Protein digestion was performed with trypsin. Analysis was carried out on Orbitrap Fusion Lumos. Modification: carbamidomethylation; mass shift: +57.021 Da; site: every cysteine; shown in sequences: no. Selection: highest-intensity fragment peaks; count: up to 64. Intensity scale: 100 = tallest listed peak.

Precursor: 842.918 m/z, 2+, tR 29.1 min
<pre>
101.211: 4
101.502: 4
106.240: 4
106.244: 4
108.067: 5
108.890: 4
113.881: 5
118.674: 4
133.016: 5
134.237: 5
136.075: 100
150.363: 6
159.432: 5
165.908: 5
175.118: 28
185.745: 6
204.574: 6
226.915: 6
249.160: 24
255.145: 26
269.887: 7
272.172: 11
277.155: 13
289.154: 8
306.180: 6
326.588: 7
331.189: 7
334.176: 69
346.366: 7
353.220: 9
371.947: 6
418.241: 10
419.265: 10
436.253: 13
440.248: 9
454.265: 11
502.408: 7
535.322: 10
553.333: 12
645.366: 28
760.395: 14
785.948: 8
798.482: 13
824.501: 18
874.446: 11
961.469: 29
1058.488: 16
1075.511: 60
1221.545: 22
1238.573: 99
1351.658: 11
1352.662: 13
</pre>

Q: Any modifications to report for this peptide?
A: No, there is none to report.

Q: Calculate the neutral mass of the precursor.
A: 1683.821 Da, obtained as 2 × (m/z − 1.00728).

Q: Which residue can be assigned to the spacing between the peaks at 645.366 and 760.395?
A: The observed gap, 115.029, agrees with the residue mass of aspartate (D), 115.027.

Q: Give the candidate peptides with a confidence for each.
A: LGYIYNSNDNLKDR, confident, 99%

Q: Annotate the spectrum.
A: Y immonium (136.075), y1 (175.118), internal YI-CO (249.160), internal YI (277.155), a3 (306.180), b3 (334.176), y3 (418.241), y5 (645.366), y6 (760.395), y8 (961.469), y9-NH3 (1058.488), y9 (1075.511), y10-NH3 (1221.545), y10 (1238.573), y11 (1351.658), y11 iso1 (1352.662)